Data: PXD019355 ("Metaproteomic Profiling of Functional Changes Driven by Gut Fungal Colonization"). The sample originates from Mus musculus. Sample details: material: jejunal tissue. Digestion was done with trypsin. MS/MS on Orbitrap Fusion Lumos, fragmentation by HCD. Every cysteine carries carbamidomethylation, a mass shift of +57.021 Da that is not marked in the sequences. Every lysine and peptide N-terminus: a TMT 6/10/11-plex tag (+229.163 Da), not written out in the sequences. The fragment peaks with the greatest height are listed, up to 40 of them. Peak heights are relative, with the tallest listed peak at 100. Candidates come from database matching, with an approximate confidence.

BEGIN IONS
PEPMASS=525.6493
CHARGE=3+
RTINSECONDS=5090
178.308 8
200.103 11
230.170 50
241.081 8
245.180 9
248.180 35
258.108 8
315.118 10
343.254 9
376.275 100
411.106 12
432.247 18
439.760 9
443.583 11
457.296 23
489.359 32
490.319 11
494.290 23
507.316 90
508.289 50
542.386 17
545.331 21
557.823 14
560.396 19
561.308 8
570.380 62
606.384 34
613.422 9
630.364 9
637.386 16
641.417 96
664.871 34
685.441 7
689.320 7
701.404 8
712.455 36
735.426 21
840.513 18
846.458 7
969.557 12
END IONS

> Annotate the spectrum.
376.275 -> y1, 507.316 -> y2, 606.384 -> y3, 735.426 -> y4, 432.247 -> y5 2+, 343.254 -> b1, 457.296 -> b3, 570.380 -> b4, 641.417 -> b5, 712.455 -> b6, 840.513 -> b7, 969.557 -> b8, 846.458 -> y5-NH3, 542.386 -> a4, 613.422 -> a5, 200.103 -> int(AQ), 258.108 -> int(QE), 230.170 -> tag ion

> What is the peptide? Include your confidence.
* IGGLAAQEVMK - 99%

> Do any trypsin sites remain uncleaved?
Missed cleavages: none.

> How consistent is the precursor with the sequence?
Calc. m/z 525.6495, error -0.4 ppm.

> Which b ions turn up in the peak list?
b1, b3, b4, b5, b6, b7 and b8.